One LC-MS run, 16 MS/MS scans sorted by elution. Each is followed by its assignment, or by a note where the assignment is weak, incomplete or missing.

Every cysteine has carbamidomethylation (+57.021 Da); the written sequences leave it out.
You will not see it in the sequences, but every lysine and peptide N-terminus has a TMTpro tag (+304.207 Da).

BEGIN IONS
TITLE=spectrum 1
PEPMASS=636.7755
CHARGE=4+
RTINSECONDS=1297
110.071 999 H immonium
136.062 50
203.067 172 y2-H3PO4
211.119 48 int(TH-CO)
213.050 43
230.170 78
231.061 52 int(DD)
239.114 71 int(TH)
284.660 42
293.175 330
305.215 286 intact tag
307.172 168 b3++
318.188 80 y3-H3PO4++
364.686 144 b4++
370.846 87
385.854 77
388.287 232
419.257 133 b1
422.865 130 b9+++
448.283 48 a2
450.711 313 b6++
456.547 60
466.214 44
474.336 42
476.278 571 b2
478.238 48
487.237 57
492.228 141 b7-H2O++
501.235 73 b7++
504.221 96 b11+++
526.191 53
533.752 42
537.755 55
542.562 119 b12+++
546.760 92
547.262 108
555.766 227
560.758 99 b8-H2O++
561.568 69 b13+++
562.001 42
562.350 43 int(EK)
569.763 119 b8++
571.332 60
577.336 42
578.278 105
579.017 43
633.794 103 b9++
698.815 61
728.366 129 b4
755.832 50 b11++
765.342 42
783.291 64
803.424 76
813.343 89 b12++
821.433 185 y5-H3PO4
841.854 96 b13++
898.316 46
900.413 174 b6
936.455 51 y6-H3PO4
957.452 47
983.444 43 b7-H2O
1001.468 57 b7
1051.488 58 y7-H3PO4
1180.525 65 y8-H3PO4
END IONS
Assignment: NGHDGDTHQEDDGEKS(ph)D, probability 0.99
Mods: phosphorylation on S16; Molecular formula: C86[13C]14H153N26[15N]4O45P; Precursor error: +1.3 ppm; Protein match: TLE family member 5 (TLE5, Q08117); Protein's organism: Homo sapiens

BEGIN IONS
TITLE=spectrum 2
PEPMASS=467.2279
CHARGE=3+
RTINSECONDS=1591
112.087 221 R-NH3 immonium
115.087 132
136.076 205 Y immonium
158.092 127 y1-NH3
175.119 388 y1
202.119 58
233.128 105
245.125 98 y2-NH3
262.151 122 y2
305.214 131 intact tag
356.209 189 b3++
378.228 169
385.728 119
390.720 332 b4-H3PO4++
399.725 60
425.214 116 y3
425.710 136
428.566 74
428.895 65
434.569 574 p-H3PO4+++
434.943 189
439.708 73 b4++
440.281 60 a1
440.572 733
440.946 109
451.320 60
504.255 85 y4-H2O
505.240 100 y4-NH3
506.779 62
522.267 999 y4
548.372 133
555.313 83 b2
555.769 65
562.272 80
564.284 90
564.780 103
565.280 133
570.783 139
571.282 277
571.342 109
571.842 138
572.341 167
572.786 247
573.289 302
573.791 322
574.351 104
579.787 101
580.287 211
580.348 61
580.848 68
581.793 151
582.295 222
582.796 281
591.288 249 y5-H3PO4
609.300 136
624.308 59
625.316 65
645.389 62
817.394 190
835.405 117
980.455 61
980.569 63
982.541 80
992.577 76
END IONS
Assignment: YSRS(ph)PYSR, probability 0.98
Mods: phosphorylation on S4; Molecular formula: C52[13C]7H92N15[15N]2O20P; Precursor error: +0.1 ppm; Protein match: Serine/arginine-rich splicing factor 8 (SRSF8, Q9BRL6); Protein's organism: Homo sapiens

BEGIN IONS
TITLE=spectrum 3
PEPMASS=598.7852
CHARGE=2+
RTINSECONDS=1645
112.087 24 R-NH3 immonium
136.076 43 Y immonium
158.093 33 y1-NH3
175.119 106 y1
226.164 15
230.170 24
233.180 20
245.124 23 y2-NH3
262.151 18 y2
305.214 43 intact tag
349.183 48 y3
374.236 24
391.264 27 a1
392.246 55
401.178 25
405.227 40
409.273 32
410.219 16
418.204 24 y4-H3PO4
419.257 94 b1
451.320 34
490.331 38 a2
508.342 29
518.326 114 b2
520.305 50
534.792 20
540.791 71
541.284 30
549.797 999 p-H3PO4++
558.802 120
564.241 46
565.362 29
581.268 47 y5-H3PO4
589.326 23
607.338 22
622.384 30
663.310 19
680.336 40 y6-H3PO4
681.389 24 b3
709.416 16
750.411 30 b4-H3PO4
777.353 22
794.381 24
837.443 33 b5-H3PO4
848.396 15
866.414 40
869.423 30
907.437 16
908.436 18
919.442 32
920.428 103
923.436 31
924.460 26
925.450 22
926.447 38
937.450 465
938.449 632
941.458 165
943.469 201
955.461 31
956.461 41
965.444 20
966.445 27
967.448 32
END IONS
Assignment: NVYS(ph)SSR, probability 0.98
Mods: phosphorylation on S4; Molecular formula: C41[13C]7H79N12[15N]2O19P; Precursor error: -0.1 ppm; Protein match: Serine/arginine-rich splicing factor 10 (SRSF10, O75494); Protein's organism: Homo sapiens

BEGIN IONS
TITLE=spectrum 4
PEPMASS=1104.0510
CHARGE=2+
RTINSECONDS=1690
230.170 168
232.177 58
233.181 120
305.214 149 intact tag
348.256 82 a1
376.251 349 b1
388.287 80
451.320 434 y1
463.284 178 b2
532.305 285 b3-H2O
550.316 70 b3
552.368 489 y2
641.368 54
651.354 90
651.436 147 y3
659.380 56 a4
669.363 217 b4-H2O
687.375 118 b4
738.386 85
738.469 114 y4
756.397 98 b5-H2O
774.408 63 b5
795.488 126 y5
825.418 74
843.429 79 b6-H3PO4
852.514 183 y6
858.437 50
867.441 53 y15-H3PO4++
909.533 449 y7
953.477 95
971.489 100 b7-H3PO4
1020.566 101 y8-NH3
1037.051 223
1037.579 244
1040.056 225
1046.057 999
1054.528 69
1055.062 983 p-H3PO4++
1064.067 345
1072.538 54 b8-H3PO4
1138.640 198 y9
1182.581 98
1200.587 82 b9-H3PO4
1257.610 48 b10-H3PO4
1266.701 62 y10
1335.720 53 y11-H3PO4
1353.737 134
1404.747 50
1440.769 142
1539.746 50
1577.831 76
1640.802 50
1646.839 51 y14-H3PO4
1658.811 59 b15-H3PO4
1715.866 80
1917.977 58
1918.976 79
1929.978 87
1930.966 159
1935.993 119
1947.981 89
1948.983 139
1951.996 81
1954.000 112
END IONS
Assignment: ASSHSS(ph)QTQGGGSVTK, probability 0.85 / ASSHS(ph)SQTQGGGSVTK, probability 0.10
These differ only in where the modification sits.
Mods: phosphorylation on S6; Molecular formula: C75[13C]14H150N23[15N]4O35P; Precursor error: -0.1 ppm; Protein match: Prelamin-A/C (LMNA, P02545); Protein's organism: Homo sapiens

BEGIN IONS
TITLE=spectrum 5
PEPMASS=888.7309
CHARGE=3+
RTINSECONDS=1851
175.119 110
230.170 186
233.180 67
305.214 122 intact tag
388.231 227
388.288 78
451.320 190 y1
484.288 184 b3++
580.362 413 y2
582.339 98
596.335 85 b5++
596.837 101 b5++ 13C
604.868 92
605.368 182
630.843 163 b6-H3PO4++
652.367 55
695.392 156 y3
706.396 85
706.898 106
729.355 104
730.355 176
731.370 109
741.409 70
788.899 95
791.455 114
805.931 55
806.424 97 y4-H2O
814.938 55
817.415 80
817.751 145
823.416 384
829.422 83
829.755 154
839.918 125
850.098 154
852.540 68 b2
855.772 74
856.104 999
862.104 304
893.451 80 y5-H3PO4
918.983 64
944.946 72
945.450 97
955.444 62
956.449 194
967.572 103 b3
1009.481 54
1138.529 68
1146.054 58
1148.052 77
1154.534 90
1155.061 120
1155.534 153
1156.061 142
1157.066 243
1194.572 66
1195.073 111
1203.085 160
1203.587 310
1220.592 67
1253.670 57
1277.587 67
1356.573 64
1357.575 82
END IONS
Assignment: KDDSHS(ph)AEDS(ph)EDEK, probability 0.98
Mods: phosphorylation on S6 and phosphorylation on S10; Molecular formula: C85[13C]21H171N21[15N]6O47P2; Precursor error: -4.3 ppm; Protein match: Nuclear ubiquitous casein and cyclin-dependent kinase substrate 1 (NUCKS1, Q9H1E3); Protein's organism: Homo sapiens

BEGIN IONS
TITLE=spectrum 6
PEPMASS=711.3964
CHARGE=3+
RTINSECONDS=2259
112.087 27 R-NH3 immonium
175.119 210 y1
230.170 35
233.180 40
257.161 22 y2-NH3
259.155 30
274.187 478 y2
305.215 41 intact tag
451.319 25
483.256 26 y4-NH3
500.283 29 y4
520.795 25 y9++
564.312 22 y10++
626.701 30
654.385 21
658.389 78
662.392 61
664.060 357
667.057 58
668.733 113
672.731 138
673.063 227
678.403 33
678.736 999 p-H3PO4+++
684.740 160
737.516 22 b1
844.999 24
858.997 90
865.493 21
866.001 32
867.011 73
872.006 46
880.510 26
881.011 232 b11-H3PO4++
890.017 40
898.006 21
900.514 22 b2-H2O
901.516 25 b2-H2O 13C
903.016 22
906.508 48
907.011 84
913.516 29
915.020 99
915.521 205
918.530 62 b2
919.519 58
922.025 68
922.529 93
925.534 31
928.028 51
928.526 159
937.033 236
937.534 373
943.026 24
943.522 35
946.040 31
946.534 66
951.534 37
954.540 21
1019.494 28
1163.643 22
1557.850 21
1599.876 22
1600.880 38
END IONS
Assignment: KT(ph)SSSSRPLPEVR, probability 0.65 / KTS(ph)SSSRPLPEVR, probability 0.25
These differ only in where the modification sits.
Protein match: SH3 and PX domain-containing protein 2B (SH3PXD2B, A1X283); Protein's organism: Homo sapiens

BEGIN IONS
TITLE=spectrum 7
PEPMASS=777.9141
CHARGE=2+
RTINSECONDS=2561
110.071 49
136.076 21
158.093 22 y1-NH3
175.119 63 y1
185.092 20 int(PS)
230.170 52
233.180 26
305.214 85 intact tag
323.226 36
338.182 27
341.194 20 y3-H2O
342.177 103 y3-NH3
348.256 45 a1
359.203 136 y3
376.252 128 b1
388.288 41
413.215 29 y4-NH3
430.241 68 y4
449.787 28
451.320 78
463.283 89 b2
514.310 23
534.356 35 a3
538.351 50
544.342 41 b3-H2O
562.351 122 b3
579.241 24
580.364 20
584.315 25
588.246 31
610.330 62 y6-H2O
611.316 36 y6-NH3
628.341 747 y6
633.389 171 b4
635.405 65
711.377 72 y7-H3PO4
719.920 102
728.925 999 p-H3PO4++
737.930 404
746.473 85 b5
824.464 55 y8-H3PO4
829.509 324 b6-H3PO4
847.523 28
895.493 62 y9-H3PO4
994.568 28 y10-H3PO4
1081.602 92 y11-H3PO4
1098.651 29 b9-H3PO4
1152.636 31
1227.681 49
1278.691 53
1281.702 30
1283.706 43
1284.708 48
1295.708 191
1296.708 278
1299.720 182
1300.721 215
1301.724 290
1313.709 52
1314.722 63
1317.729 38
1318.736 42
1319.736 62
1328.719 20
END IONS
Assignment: ASVALT(ph)PTAPSR, probability 0.99
Mods: phosphorylation on T6; Molecular formula: C58[13C]7H113N16[15N]2O23P; Precursor error: -0.2 ppm; Protein match: Protein ITPRID2 (ITPRID2, P28290); Protein's organism: Homo sapiens

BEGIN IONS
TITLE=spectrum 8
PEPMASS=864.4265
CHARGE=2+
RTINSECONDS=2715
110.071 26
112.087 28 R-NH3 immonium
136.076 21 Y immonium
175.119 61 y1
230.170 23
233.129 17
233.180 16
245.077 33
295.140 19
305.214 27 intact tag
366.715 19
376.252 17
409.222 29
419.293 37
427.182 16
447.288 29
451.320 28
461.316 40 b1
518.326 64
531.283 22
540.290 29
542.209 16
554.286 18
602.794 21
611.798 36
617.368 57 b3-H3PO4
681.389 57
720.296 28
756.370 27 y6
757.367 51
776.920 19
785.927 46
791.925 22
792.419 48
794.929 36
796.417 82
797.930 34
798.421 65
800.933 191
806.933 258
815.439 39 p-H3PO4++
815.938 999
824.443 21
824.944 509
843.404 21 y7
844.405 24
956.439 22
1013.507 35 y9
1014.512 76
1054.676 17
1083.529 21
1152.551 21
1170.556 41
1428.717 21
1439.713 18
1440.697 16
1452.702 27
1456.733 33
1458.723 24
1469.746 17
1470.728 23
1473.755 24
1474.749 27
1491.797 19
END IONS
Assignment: RSS(ph)GISPYFSSR, probability 0.45 / RS(ph)SGISPYFSSR, probability 0.40
These differ only in where the modification sits.
Protein match: Zinc finger protein GLI2 (GLI2, P10070); Protein's organism: Homo sapiens

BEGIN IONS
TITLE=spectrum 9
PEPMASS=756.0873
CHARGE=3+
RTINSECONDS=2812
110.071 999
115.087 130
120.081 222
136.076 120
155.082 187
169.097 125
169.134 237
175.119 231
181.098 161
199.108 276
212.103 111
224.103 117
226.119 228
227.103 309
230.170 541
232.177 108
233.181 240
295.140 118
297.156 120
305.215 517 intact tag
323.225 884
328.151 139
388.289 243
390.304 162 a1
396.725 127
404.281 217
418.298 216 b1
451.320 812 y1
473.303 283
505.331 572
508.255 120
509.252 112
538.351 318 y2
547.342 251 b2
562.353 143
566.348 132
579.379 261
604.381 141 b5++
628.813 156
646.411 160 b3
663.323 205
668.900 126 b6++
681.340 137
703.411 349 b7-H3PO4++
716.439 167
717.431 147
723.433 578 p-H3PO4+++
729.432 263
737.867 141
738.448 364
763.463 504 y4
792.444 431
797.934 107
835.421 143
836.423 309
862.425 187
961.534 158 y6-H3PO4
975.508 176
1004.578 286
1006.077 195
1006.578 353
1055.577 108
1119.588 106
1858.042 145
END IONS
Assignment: IEVKEES(ph)PQSK, probability 0.99
Mods: phosphorylation on S7; Molecular formula: C78[13C]21H168N17[15N]6O33P; Precursor error: -1.7 ppm; Protein match: Protein 4.1 (EPB41, P11171); Protein's organism: Homo sapiens

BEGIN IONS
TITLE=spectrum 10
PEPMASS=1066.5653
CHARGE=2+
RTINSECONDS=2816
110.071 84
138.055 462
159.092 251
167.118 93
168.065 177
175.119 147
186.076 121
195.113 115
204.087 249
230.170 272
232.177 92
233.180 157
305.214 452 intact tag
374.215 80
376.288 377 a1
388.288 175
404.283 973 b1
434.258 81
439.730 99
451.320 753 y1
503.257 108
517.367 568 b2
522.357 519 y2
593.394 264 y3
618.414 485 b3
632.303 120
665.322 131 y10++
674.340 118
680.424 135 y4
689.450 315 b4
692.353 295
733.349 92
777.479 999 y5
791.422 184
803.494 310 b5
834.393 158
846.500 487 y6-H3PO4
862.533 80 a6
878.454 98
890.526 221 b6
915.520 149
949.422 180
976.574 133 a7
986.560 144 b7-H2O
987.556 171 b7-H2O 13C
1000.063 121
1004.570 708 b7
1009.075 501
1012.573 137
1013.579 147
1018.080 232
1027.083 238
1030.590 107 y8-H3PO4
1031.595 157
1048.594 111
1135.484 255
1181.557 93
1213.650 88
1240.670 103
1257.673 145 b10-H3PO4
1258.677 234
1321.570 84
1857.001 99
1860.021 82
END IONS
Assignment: VLTANSNPSS(ph)PSAAK, probability 0.85 / VLTANSNPS(ph)SPSAAK, probability 0.10
These differ only in where the modification sits.
Mods: phosphorylation on S10; Molecular formula: C76[13C]14H153N20[15N]4O32P; Precursor error: -0.5 ppm; Protein match: MRG/MORF4L-binding protein (MRGBP, Q9NV56); Protein's organism: Homo sapiens

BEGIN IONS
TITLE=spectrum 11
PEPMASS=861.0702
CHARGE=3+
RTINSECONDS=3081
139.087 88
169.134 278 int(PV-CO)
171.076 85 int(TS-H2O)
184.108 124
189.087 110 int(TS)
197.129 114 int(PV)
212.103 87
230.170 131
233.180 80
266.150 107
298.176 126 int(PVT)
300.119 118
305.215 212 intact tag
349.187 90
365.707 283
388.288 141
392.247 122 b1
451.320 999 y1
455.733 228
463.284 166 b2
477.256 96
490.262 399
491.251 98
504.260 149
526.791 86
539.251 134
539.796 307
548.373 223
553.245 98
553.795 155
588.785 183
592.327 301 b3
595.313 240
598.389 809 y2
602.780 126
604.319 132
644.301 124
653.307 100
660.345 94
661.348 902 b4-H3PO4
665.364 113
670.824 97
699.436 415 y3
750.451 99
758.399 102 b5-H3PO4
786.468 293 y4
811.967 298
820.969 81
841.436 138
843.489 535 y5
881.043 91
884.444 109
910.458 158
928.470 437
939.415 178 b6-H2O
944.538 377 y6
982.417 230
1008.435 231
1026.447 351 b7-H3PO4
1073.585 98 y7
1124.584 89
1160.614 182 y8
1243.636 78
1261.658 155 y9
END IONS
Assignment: SAES(ph)PTS(ph)PVTSETGSTFK, probability 0.70 / SAES(ph)PT(ph)SPVTSETGSTFK, probability 0.25
These differ only in where the modification sits.
Protein match: A-kinase anchor protein 12 (AKAP12, Q02952); Protein's organism: Homo sapiens

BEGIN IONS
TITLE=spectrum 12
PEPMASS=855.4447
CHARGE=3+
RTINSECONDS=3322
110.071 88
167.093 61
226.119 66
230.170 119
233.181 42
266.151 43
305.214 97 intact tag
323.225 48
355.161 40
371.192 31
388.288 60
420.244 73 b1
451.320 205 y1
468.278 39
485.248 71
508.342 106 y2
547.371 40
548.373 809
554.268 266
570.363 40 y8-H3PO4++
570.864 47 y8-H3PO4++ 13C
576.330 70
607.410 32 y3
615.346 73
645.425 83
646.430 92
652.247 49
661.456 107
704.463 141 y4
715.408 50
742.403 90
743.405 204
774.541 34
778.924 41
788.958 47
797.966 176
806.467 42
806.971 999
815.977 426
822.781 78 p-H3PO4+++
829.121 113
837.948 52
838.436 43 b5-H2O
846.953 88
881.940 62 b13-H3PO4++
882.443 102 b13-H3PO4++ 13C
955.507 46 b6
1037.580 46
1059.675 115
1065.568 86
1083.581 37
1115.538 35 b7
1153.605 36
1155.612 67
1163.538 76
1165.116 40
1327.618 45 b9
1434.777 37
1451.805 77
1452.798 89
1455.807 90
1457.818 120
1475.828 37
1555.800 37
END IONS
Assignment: DTSFTVCPDVPRT(ph)PVGK, probability 0.90
Mods: phosphorylation on T13; Molecular formula: C97[13C]14H181N24[15N]4O36PS; Precursor error: +4.7 ppm; Protein match: M-phase inducer phosphatase 3 (CDC25C, P30307); Protein's organism: Homo sapiens

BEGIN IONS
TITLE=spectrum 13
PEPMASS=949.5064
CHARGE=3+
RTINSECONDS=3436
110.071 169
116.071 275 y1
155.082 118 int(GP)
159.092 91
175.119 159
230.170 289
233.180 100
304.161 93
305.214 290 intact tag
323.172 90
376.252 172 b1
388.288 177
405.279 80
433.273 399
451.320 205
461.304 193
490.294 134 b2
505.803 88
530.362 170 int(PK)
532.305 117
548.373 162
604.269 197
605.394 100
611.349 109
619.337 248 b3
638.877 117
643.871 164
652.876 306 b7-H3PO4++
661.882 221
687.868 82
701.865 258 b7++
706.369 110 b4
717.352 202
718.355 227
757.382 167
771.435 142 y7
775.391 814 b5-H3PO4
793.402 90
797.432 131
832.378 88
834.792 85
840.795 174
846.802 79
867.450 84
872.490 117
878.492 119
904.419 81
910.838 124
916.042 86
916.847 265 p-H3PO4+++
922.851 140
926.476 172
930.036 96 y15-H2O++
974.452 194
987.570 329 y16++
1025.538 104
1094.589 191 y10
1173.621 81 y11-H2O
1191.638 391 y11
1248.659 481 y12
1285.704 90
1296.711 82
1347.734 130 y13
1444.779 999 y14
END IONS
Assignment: ANESS(ph)PKPVGPPPERDIASLP, probability 0.98
Mods: phosphorylation on S5; Molecular formula: C110[13C]14H203N28[15N]4O41P; Precursor error: +3.6 ppm; Protein match: Allograft inflammatory factor 1-like (AIF1L, Q9BQI0); Protein's organism: Homo sapiens

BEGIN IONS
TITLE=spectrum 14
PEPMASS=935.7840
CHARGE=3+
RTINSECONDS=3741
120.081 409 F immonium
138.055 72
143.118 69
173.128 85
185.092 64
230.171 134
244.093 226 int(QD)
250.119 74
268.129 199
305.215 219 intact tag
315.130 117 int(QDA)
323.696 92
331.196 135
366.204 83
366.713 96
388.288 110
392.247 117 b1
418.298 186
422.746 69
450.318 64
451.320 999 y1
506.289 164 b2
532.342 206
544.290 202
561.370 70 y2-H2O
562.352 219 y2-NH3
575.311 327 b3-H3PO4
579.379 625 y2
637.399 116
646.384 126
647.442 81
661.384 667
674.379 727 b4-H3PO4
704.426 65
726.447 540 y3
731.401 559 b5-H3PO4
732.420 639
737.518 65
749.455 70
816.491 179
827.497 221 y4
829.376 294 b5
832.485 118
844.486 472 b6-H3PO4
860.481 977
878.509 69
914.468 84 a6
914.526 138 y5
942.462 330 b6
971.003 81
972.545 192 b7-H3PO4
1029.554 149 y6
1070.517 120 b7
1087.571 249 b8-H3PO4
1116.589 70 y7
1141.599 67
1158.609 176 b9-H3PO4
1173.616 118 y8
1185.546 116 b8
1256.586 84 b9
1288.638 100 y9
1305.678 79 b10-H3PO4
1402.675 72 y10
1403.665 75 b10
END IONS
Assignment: SNS(ph)VGIQDAFNDGSDSTFQK, probability 0.99
Mods: phosphorylation on S3; Molecular formula: C104[13C]14H184N27[15N]4O45P; Precursor error: +5.4 ppm; Protein match: AT-rich interactive domain-containing protein 1A (ARID1A, O14497); Protein's organism: Homo sapiens

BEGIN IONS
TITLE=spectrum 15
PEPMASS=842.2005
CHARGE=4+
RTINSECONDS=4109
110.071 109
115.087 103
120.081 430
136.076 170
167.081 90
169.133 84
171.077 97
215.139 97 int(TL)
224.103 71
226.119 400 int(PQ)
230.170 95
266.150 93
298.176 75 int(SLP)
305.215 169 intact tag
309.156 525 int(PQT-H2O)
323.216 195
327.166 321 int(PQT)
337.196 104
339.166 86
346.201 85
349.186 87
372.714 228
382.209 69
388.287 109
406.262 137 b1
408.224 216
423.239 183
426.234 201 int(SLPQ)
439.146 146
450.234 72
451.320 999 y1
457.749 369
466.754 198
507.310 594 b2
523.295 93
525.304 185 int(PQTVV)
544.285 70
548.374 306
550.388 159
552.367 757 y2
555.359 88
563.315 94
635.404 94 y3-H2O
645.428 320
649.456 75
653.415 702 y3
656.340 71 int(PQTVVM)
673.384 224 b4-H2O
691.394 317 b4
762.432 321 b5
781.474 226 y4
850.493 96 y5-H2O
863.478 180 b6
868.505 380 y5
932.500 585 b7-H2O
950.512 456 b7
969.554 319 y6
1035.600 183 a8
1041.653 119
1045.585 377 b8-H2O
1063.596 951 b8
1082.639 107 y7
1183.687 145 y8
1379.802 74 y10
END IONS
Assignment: TTPSATSLPQTVVMTS(ph)PVTLTSQTTK, probability 0.60 / TTPSATSLPQT(ph)VVMTSPVTLTSQTTK, probability 0.30 / TTPSATSLPQTVVMT(ph)SPVTLTSQTTK, probability 0.05
These differ only in where the modification sits.
Protein match: Cyclic AMP-dependent transcription factor ATF-1 (ATF1, P18846); Protein's organism: Homo sapiens

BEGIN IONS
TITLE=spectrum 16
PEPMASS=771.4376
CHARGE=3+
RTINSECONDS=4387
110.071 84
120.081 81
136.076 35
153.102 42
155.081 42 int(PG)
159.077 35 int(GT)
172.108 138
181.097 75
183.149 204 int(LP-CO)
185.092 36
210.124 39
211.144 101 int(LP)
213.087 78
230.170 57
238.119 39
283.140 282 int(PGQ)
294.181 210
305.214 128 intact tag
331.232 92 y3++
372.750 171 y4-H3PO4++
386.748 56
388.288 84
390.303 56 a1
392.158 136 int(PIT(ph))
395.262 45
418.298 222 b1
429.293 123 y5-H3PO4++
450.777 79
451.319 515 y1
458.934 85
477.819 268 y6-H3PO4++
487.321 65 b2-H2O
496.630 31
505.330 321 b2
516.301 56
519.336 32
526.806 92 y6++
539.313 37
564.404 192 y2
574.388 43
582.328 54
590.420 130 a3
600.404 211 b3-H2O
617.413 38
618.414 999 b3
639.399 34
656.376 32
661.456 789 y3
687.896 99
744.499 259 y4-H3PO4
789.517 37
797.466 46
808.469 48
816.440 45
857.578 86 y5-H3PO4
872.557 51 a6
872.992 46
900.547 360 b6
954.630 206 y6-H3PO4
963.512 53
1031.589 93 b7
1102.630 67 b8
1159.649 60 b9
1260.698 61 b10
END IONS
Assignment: ISLPGQMAGTPIT(ph)PLK, probability 0.99
Mods: phosphorylation on T13; Molecular formula: C89[13C]14H177N20[15N]4O30PS; Precursor error: +1.6 ppm; Protein match: Golgi reassembly-stacking protein 2 (GORASP2, Q9H8Y8); Protein's organism: Homo sapiens

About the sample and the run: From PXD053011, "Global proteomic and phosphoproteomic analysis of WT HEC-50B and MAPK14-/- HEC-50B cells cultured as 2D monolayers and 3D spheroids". Biological source: Homo sapiens. The sample: strain: HEC-50B; material: cells; time: 12 days culture; extract: phosphopeptides (Fe-NTA enrichment); mixed conditions: wild type and MAPK14 knockout, 2D monolayer and 3D spheroid; fraction: 2. Proteins were proteolysed with trypsin. MS instrument: Orbitrap Exploris 480 | fragmentation: HCD.